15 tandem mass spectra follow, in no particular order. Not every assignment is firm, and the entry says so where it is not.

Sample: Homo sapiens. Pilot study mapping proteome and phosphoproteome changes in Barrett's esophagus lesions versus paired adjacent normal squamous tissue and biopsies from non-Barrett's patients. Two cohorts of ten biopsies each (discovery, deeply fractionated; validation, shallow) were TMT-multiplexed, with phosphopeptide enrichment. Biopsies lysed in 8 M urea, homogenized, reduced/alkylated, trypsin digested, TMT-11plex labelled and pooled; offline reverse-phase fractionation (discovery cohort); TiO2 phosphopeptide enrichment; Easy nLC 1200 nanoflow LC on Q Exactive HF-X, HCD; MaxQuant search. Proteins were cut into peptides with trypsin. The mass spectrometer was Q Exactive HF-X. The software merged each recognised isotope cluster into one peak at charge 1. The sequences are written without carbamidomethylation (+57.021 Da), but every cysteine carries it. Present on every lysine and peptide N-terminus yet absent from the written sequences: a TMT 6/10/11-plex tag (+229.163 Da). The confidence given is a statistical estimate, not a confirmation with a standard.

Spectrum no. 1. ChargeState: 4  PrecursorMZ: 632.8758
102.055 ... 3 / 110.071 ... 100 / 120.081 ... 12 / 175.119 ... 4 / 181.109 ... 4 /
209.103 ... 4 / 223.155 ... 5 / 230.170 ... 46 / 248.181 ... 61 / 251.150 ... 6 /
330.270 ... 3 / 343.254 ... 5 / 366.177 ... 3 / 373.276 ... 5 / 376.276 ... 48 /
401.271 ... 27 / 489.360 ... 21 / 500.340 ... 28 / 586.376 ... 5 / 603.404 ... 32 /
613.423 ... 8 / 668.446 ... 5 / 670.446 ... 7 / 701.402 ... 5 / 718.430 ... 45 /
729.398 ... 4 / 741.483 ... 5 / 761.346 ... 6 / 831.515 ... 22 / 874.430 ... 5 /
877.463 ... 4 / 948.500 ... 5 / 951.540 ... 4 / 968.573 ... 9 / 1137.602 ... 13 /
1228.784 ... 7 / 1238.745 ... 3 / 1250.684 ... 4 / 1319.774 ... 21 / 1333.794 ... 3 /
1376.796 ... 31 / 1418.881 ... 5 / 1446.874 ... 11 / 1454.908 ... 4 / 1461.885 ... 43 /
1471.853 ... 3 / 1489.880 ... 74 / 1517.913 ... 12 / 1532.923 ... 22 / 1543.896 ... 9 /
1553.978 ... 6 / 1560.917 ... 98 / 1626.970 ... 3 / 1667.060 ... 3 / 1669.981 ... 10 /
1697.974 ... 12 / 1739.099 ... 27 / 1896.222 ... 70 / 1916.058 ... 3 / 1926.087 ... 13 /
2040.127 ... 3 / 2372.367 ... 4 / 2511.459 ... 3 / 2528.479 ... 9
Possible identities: no reliable match

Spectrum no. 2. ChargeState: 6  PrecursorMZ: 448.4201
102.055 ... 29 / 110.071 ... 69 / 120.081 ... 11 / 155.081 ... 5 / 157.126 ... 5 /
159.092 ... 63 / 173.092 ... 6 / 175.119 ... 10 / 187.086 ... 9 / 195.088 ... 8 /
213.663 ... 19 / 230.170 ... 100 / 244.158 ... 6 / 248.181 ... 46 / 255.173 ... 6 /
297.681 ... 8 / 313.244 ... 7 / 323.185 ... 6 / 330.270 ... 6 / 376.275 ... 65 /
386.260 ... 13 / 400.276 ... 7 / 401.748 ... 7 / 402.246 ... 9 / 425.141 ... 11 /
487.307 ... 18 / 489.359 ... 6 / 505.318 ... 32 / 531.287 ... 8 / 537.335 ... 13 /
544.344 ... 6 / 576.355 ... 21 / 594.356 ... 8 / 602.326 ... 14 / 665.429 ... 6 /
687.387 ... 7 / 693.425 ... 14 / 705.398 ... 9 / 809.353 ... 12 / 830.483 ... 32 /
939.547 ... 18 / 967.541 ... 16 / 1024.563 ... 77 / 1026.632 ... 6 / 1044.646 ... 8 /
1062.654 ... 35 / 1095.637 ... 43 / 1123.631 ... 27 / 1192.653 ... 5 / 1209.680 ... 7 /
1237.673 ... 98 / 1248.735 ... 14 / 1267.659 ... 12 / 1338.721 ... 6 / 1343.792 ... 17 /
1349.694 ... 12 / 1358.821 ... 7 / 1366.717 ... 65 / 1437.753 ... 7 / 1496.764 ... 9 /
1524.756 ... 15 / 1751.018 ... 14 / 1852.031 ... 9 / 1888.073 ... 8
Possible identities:
  LGHGVHHGVNEAWKEAEK (0.99)
Fragment annotation: 102.06 Imm-E; 110.07 Imm-H; 159.09 Imm-W; 195.09 int GH; 230.17 tag ion; 244.16 y2-H2O++; 297.68 b4++; 323.19 b7+++; 376.28 y1; 400.28 b2; 487.31 y2-H2O; 505.32 y2; 537.34 b3; 544.34 int WK; 576.36 y3; 594.36 b4; 665.43 a5; 687.39 y4-H2O; 693.43 b5; 705.40 y4; 830.48 b6; 939.55 a7; 967.54 b7; 1024.56 b8; 1044.65 y5-H2O; 1062.65 y5; 1095.64 a9; 1123.63 b9; 1209.68 a10; 1237.67 b10; 1248.74 y6; 1338.72 a11; 1349.69 b11-NH3; 1366.72 b11; 1437.75 b12

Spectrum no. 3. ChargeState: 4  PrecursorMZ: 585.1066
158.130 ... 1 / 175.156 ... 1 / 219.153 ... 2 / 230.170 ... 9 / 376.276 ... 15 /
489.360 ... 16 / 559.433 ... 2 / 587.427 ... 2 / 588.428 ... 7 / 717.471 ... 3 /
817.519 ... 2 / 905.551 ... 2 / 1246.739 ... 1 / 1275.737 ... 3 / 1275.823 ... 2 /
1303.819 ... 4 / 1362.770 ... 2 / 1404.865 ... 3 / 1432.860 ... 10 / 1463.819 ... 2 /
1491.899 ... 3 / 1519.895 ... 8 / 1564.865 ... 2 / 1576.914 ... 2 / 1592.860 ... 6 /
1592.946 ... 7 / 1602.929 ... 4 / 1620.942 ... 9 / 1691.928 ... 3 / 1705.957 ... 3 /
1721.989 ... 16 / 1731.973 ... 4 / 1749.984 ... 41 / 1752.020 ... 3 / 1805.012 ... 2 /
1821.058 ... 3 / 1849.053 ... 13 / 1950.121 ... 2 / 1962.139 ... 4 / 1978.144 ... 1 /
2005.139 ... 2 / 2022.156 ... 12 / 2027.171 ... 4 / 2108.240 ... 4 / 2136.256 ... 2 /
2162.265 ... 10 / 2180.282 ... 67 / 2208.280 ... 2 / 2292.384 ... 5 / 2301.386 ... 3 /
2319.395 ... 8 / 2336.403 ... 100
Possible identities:
  KTEKEESTEVLK (0.99)
Fragment annotation: 230.17 tag ion; 376.28 y1; 489.36 y2; 559.43 a1; 587.43 b1; 588.43 y3; 717.47 y4; 817.52 b3; 905.55 y6; 1275.82 a5; 1303.82 b5; 1404.87 a6; 1432.86 b6; 1491.90 a7; 1519.90 b7; 1592.95 a8; 1602.93 b8-H2O; 1620.94 b8; 1721.99 a9; 1731.97 b9-H2O; 1749.98 b9; 1821.06 a10; 1849.05 b10; 1962.14 b11

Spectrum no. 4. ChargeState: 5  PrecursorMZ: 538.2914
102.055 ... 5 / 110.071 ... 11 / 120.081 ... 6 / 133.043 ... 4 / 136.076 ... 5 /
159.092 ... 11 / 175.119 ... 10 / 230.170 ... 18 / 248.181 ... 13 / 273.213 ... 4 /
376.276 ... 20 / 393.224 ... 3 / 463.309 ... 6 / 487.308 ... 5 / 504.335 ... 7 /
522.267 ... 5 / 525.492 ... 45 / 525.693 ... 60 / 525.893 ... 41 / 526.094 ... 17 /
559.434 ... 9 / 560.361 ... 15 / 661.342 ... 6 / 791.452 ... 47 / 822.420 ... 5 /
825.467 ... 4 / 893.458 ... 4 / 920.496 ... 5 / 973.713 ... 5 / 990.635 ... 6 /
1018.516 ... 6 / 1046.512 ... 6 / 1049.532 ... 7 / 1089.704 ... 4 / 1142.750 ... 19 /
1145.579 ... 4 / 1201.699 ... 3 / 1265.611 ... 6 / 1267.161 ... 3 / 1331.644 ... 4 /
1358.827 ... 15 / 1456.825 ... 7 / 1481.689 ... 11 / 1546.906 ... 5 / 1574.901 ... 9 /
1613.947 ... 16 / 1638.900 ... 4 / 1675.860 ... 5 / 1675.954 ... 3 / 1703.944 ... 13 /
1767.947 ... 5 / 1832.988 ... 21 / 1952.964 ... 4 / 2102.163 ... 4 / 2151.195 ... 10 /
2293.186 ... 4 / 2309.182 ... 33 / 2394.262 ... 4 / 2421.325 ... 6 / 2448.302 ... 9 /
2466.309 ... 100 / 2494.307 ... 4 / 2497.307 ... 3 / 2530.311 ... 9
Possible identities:
  M(+15.99)LPPAHHQAFVRHRLEEAFR (0.60)
Fragment annotation: 102.06 Imm-E; 110.07 Imm-H; 120.08 Imm-F; 175.12 y1; 230.17 tag ion; 393.22 y3; 522.27 y4; 525.49 precursor-CH4SO^5; 525.69 precursor-CH4SO^5 13C; 525.89 precursor-CH4SO^5 13C2; 526.09 precursor-CH4SO^5 13C3; 920.50 y7; 1703.94 b13-CH4SO; 1767.95 b13; 2102.16 b16-CH4SO

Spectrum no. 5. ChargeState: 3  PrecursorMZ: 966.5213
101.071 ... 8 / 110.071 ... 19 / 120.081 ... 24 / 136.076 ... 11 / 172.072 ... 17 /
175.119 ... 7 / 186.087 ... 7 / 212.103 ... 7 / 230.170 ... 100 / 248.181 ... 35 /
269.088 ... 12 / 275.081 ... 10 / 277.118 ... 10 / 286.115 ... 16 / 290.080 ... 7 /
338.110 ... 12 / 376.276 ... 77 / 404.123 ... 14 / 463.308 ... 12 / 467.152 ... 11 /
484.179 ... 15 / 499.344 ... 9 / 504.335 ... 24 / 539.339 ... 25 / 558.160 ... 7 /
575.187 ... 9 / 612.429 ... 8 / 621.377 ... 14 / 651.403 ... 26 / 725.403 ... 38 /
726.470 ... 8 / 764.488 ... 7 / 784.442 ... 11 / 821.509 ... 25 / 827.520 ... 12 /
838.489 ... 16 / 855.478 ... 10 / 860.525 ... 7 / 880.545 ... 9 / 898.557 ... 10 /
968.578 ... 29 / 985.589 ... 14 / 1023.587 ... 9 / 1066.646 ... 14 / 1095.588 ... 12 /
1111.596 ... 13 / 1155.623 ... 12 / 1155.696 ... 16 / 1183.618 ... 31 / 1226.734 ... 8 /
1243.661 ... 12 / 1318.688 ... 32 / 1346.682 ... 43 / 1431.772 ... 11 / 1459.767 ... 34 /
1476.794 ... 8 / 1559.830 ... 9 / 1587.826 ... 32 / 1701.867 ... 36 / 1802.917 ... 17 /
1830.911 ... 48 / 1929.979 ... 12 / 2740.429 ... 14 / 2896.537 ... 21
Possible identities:
  GSEKYCYLQNEVFGLFQK (0.99)
Fragment annotation: 101.07 Imm-Q; 120.08 Imm-F; 136.08 Imm-Y; 230.17 tag ion; 376.28 y1; 504.34 y2; 651.40 y3; 764.49 y4; 821.51 y5; 860.53 b4; 968.58 y6; 1023.59 b5; 1155.62 a6; 1183.62 b6; 1318.69 a7; 1346.68 b7; 1431.77 a8; 1459.77 b8; 1559.83 a9; 1587.83 b9; 1701.87 b10; 1802.92 a11; 1830.91 b11; 1929.98 b12

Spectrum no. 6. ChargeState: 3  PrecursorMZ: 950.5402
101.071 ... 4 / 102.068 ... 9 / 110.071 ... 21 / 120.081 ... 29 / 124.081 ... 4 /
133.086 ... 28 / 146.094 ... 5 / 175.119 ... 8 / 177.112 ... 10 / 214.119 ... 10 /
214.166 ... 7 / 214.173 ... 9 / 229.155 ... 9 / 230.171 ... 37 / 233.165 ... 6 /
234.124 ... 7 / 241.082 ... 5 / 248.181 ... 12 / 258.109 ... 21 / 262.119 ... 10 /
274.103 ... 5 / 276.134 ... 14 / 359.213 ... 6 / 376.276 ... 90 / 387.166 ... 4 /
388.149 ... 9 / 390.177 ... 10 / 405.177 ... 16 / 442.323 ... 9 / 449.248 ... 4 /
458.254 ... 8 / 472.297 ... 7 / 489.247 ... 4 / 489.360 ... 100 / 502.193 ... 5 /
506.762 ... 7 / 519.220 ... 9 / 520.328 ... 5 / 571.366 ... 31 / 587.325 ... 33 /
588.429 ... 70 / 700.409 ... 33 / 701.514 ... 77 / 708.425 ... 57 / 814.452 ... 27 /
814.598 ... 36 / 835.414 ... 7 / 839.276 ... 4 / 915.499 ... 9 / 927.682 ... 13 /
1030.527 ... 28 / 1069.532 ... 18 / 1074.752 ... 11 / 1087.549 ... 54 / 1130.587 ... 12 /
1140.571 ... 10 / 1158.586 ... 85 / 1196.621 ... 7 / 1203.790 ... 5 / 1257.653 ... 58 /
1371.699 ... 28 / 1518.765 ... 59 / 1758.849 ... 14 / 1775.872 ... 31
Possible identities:
  ELDINTDGAVNFQEFLILVIK (0.99)
Fragment annotation: 101.07 Imm-Q; 120.08 Imm-F; 214.12 int VN; 230.17 tag ion; 234.12 int NF-CO; 258.11 int QE; 262.12 int NF; 274.10 int TDG; 276.13 int FQ; 359.21 b1; 376.28 y1; 387.17 int FQE-H2O; 388.15 int NTDG; 390.18 int NFQ; 405.18 int FQE; 472.30 b2; 489.25 int VNFQ; 489.36 y2; 519.22 int NFQE; 587.33 b3; 588.43 y3; 700.41 b4; 701.51 y4; 814.45 b5; 814.60 y5; 915.50 b6; 927.68 y6; 1030.53 b7; 1069.53 b8-H2O; 1074.75 y7; 1087.55 b8; 1130.59 a9; 1140.57 b9-H2O; 1158.59 b9; 1203.79 y8; 1257.65 b10; 1371.70 b11; 1518.77 b12; 1758.85 b14-NH3; 1775.87 b14

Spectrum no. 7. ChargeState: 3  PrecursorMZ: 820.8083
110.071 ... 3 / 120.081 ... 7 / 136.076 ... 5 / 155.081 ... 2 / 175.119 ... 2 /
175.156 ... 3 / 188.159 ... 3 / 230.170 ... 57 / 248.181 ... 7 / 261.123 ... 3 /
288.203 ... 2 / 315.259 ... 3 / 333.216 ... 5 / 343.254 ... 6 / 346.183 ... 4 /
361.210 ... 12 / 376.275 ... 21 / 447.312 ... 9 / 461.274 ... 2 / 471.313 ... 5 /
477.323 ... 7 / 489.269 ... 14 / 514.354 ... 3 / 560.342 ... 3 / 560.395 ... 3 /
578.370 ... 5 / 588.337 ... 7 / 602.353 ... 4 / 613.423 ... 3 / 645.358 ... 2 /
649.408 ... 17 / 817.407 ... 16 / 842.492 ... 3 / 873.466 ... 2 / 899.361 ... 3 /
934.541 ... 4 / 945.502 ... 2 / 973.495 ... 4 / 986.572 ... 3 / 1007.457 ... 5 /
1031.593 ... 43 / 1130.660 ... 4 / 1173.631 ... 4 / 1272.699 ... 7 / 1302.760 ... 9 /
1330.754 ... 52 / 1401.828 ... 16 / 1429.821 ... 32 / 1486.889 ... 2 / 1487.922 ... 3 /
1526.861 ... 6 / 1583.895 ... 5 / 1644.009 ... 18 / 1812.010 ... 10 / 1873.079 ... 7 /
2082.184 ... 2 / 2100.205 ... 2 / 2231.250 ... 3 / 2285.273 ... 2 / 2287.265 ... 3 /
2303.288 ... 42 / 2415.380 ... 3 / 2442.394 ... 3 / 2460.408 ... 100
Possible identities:
  MQVGGDGVKVPGIDATTK (0.99)
Fragment annotation: 155.08 int PG; 230.17 tag ion; 333.22 a1; 361.21 b1; 376.28 y1; 461.27 a2; 477.32 y2; 489.27 b2; 514.35 int GVK; 560.34 a3; 578.37 y3; 588.34 b3; 613.42 int GVKV; 645.36 b4; 649.41 y4; 817.41 b6; 934.54 y7; 945.50 a8; 973.50 b8; 986.57 y16++; 1031.59 y8; 1130.66 y9; 1302.76 a9; 1330.75 b9; 1401.83 a10; 1429.82 b10; 1487.92 y10; 1583.90 b12; 1644.01 y12; 1812.01 b14; 1873.08 y15; 2082.18 y17-H2O; 2100.21 y17; 2460.41 precursor

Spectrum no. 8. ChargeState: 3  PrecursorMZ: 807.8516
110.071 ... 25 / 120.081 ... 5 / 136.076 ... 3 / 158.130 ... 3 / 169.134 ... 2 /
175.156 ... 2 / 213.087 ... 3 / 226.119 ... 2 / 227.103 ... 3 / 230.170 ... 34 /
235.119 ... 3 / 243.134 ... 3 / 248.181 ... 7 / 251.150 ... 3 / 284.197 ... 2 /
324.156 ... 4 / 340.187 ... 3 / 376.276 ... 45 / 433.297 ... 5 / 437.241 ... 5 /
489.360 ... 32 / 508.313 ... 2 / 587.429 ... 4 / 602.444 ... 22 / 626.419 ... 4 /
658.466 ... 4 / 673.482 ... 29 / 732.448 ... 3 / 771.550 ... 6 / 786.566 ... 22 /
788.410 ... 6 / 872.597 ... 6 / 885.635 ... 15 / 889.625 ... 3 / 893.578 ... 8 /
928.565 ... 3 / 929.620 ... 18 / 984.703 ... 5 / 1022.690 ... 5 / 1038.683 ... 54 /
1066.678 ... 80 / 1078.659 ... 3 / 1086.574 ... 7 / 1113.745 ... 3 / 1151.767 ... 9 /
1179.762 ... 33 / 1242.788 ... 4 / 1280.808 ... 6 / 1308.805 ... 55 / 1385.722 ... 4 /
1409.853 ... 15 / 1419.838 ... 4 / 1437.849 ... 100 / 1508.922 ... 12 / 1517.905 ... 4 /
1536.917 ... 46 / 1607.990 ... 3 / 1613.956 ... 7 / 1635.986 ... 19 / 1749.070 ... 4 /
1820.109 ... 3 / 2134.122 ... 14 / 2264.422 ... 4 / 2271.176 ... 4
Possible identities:
  KALTGHLEEVVLALLK (0.99)
Fragment annotation: 110.07 Imm-H; 230.17 tag ion; 243.13 int LE; 251.15 int HL; 284.20 int VLA; 376.28 y1; 489.36 y2; 587.43 b1; 602.44 y3; 658.47 b2; 673.48 y4; 771.55 b3; 786.57 y5; 872.60 b4; 885.64 y6; 929.62 b5; 984.70 y7; 1038.68 a6; 1066.68 b6; 1113.75 y8; 1151.77 a7; 1179.76 b7; 1242.79 y9; 1280.81 a8; 1308.81 b8; 1409.85 a9; 1419.84 b9-H2O; 1437.85 b9; 1508.92 a10; 1536.92 b10; 1607.99 a11; 1635.99 b11; 1749.07 b12; 1820.11 b13

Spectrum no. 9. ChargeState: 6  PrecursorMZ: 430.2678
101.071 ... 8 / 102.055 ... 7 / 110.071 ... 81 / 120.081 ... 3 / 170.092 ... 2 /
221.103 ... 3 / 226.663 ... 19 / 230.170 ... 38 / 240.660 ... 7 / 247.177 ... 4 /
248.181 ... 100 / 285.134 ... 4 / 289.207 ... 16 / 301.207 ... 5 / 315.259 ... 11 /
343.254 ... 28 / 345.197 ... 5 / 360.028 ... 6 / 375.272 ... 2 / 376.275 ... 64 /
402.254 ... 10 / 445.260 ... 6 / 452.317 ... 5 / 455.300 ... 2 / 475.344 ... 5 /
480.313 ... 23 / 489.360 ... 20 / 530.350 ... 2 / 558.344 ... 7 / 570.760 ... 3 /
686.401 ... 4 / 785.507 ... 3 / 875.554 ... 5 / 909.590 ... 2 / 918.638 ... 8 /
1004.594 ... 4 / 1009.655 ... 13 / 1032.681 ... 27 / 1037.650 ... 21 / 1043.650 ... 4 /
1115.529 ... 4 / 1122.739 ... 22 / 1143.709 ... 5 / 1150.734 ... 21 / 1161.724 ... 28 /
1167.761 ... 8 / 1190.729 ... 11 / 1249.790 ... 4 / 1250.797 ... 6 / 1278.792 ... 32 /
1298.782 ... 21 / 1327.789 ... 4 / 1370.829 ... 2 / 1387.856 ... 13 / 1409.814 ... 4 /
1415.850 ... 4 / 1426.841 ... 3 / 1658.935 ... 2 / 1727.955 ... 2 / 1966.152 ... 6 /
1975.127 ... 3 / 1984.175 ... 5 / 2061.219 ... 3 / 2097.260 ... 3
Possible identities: no reliable match

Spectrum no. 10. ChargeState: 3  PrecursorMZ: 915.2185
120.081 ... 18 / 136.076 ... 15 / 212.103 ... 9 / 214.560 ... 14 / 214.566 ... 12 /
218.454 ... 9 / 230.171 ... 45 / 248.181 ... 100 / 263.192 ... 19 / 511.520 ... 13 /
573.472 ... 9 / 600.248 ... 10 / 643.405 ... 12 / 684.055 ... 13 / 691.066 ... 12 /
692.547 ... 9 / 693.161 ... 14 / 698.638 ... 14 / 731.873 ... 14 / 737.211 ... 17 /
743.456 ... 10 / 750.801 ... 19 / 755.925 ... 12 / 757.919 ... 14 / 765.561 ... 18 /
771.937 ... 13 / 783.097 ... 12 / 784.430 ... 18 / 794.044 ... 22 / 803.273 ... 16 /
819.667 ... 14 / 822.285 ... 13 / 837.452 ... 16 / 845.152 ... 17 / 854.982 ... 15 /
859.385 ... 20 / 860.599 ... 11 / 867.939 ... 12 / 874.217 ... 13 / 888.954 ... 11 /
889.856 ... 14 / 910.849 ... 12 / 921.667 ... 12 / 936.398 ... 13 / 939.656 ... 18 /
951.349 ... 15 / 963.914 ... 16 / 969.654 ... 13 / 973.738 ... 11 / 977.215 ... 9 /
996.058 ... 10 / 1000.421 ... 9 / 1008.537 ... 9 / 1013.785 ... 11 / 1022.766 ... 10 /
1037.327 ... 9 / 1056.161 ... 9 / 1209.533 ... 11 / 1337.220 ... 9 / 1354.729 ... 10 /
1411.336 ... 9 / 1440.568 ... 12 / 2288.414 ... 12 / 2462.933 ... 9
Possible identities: no reliable match

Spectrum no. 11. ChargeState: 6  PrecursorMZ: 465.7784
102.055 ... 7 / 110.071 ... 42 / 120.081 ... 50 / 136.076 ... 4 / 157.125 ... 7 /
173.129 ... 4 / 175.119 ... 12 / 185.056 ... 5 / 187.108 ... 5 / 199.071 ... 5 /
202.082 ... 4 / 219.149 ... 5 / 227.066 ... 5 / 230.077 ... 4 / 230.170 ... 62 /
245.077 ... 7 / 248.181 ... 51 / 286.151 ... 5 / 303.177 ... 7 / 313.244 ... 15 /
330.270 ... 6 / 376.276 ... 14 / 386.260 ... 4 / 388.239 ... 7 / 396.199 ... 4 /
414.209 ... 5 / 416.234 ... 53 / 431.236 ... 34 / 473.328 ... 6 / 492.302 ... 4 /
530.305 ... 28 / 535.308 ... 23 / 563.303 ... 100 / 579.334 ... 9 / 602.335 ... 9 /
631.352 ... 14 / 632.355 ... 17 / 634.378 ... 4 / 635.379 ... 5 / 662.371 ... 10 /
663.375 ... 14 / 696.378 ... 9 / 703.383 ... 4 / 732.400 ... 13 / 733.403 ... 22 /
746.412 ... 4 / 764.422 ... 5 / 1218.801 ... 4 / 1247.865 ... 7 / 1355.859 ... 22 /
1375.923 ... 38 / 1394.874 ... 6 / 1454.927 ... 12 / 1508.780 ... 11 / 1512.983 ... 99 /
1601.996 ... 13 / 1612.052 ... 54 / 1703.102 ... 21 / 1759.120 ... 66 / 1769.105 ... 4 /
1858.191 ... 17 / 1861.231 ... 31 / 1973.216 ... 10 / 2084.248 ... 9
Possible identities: unknown

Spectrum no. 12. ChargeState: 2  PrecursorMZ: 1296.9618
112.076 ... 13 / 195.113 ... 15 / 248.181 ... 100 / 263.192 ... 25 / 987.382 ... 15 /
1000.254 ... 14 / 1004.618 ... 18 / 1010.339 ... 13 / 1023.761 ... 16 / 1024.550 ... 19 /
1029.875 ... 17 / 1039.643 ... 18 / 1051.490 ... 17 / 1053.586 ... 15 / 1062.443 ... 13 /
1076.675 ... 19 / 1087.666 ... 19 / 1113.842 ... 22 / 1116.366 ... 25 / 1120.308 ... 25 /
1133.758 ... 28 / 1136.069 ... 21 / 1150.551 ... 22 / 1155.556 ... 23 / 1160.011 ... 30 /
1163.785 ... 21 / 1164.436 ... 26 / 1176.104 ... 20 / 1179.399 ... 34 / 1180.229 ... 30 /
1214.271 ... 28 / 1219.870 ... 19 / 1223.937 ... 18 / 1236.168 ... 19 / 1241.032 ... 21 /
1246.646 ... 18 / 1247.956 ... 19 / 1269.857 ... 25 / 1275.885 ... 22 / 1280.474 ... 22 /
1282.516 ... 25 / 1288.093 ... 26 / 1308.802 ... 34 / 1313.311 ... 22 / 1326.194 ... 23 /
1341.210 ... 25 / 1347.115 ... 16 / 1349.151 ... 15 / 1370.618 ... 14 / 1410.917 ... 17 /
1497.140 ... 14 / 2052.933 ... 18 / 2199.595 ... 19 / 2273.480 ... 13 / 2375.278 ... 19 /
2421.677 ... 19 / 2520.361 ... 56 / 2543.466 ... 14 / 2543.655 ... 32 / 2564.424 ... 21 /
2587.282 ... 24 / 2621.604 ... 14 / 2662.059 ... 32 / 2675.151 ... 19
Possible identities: unknown

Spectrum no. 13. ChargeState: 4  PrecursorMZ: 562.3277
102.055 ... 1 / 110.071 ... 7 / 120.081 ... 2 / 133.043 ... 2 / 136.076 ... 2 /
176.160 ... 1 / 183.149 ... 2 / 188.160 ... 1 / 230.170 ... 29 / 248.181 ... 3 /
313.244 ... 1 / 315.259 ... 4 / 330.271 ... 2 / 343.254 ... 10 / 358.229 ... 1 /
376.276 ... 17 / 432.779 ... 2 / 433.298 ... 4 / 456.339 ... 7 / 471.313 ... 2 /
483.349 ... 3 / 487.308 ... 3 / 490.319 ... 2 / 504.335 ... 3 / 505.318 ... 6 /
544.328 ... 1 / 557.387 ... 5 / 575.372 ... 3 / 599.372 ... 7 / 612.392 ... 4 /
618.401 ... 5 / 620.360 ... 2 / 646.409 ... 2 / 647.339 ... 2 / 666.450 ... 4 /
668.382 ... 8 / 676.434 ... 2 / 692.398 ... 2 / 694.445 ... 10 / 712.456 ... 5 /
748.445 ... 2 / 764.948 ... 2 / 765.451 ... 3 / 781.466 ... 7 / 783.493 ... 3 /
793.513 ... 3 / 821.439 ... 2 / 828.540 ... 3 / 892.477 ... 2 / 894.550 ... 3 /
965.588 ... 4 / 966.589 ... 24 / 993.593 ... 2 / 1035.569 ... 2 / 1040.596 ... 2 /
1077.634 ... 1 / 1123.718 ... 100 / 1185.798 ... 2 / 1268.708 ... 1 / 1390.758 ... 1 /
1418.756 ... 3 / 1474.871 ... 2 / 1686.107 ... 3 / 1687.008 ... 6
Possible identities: none found

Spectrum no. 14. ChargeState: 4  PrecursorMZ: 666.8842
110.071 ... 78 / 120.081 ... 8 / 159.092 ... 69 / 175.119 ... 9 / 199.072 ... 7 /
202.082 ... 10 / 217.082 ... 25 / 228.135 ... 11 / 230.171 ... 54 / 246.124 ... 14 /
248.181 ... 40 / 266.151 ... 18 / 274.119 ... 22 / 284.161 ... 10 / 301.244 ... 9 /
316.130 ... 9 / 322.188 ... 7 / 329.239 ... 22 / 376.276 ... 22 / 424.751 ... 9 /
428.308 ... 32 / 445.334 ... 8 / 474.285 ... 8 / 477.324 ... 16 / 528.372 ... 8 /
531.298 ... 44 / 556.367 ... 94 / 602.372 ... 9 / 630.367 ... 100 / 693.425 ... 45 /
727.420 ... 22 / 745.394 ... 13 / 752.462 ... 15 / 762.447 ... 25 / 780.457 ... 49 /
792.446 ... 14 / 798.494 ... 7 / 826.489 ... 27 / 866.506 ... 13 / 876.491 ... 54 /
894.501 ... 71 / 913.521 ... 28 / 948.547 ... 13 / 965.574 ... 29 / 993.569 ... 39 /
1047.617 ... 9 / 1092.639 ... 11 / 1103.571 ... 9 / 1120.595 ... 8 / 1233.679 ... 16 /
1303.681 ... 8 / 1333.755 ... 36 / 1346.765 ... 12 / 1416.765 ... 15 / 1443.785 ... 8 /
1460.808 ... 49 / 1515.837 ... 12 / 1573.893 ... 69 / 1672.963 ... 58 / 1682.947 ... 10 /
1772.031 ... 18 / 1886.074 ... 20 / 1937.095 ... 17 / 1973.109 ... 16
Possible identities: no reliable match

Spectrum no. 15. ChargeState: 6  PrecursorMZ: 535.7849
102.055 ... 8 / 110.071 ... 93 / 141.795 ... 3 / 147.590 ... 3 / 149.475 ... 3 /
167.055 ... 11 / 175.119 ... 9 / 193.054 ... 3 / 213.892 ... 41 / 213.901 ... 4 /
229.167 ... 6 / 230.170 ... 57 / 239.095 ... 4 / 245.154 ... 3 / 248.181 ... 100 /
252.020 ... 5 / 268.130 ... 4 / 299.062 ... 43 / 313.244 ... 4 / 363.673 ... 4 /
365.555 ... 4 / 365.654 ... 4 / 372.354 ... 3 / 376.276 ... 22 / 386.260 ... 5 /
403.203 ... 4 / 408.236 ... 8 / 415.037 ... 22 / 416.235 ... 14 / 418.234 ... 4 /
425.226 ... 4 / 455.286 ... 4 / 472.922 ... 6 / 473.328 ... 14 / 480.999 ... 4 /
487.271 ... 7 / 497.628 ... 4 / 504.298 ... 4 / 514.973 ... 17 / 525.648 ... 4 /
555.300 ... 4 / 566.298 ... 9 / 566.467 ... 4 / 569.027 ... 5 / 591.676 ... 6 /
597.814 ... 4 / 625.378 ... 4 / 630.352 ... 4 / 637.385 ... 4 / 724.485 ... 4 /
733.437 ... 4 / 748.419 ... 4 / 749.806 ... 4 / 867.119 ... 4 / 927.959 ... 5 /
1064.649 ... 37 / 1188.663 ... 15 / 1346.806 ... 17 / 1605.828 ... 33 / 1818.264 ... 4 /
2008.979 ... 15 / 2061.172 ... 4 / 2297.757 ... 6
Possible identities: unassigned